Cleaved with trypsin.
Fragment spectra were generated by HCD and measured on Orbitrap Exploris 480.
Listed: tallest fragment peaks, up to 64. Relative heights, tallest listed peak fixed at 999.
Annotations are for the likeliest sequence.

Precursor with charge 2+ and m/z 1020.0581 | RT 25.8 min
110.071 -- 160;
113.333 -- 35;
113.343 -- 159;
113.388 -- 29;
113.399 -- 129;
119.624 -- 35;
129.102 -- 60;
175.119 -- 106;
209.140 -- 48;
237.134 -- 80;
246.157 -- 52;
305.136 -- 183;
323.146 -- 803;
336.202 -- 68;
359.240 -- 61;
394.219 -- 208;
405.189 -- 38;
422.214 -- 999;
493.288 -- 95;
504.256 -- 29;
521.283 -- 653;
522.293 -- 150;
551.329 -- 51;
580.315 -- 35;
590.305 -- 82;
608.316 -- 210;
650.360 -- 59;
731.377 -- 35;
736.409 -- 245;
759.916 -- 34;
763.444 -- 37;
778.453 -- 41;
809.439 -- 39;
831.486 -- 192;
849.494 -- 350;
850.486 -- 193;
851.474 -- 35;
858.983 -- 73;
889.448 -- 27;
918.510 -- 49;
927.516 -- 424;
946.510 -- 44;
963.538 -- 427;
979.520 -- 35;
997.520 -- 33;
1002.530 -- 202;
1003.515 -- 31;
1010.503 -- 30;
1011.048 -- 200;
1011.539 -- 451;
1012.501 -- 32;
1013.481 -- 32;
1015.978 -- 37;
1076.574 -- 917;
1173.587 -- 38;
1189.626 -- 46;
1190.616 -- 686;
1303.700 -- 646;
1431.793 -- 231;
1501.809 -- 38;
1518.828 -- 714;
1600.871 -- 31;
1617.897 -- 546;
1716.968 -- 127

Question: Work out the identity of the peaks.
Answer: 175.119 is y1 +R | 246.157 is y2 +A | 359.240 is y3 +L | 650.360 is y5 +QY | 763.444 is y6 +L | 850.486 is y7 +S | 979.520 is y8 +E | 1076.574 is y9 +P | 1190.616 is y10 +N | 1303.700 is y11 +L | 1431.793 is y12 +K | 1518.828 is y13 +S | 759.916 is y13²⁺ | 1617.897 is y14 +V | 1716.968 is y15 +V | 858.983 is y15²⁺ | 927.516 is y16²⁺ +H | 323.146 is b3 +GQH | 422.214 is b4 +V | 521.283 is b5 +V | 608.316 is b6 +S | 736.409 is b7 +K | 849.494 is b8 +L | 963.538 is b9 +N | 1189.626 is b11 +PE | 1173.587 is y10-NH3 | 1501.809 is y13-NH3 | 1600.871 is y14-NH3 | 918.510 is y16-H2O²⁺ | 305.136 is b3-H2O | 405.189 is b4-NH3 | 504.256 is b5-NH3 | 590.305 is b6-H2O | 831.486 is b8-H2O | 946.510 is b9-NH3 | 394.219 is a4 | 493.288 is a5 | 1011.048 is p-H2O²⁺ | 1011.539 is p-NH3²⁺ | 209.140 is int. HV-CO | 237.134 is int. HV | 336.202 is int. HVV | 110.071 is H immonium

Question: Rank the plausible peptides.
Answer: GQHVVSKLNPESLQYLAR
ID confidence: secure

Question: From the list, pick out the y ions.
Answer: y1, y2, y3, y5, y6, y7, y8, y9, y10, y11, y12, y13, y14, y15 and y16.